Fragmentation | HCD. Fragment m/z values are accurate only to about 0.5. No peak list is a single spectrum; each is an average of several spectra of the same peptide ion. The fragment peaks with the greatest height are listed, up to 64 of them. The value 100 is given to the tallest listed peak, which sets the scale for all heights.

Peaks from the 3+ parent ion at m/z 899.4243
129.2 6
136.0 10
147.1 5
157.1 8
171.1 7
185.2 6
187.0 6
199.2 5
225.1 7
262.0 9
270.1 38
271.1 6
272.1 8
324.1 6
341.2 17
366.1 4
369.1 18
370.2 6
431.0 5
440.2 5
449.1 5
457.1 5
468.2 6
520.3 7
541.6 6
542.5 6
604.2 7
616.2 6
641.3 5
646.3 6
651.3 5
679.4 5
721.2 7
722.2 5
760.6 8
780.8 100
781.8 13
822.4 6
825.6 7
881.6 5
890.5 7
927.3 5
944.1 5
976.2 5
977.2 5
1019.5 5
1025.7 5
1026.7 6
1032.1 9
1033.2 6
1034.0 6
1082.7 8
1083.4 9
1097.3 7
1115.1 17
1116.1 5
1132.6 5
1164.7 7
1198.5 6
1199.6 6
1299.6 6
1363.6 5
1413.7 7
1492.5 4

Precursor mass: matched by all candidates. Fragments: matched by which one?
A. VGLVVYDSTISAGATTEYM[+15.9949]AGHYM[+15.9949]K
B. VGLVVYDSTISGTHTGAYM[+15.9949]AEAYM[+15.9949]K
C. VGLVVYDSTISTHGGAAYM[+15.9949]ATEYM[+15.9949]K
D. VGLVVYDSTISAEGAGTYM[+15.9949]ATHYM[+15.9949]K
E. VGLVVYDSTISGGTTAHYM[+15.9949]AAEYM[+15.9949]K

Choose A, VGLVVYDSTISAGATTEYM[+15.9949]AGHYM[+15.9949]K. b and y ions matched to peaks: 17 for A, 14 for B, 14 for C, 14 for D and 14 for E.

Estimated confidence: 99%
Identified fragments: Imm-Y = 136.0, y1 = 147.1, b2 = 157.1, b3 = 270.1, a4 = 341.2, b4 = 369.1, b4 M+1 = 370.2, y3 = 457.1, b5 = 468.2, y5 = 651.3, y15²⁺ = 825.6, y18²⁺ = 976.2, y8 = 1032.1, y8 M+1 = 1033.2, y20²⁺ = 1115.1, y21²⁺ = 1164.7, y11 = 1363.6